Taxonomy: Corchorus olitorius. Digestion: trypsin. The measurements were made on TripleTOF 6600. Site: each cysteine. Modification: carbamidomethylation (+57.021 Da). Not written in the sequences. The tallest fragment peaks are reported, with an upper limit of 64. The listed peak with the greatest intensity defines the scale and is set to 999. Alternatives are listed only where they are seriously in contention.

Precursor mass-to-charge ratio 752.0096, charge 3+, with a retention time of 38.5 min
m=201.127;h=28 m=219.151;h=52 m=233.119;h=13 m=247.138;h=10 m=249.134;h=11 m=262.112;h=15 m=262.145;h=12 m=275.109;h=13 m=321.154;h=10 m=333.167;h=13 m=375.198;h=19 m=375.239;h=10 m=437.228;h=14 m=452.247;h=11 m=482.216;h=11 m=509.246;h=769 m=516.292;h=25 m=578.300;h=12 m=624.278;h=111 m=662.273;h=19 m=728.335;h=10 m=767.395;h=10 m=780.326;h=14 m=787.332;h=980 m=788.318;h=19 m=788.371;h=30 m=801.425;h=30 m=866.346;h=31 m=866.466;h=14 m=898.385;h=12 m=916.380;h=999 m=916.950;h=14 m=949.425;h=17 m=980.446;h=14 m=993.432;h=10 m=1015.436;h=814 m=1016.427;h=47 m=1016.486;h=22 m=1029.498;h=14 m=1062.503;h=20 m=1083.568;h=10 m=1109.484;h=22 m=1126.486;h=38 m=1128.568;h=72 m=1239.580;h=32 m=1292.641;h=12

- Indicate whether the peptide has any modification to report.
  No.

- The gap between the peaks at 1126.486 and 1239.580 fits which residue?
  A residue mass of 113.084, that of leucine or isoleucine (L/I), matches the observed gap of 113.094.

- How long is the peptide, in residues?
  Residues: 19.

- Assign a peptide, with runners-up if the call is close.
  {"FVNDGEFGPYIVEYDGNYR": "almost certain"}

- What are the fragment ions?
  509.246,y4
624.278,y5
787.332,y6
916.380,y7
1015.436,y8
1128.568,y9
247.138,b2
662.273,b6
866.346,b8
1126.486,b10
1239.580,b11
321.154,y2-NH3
898.385,y7-H2O
788.371,y13-NH3++
1109.484,b10-NH3
219.151,a2
1016.427,y8 isotope

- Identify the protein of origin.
  Bulb-type lectin domain-containing protein (COLO4_17557, A0A1R3JCB5), residues 37 to 55.

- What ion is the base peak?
  The signal at m/z 916.380 corresponds to y7, namely the last 7 residues (EYDGNYR), charge 1+.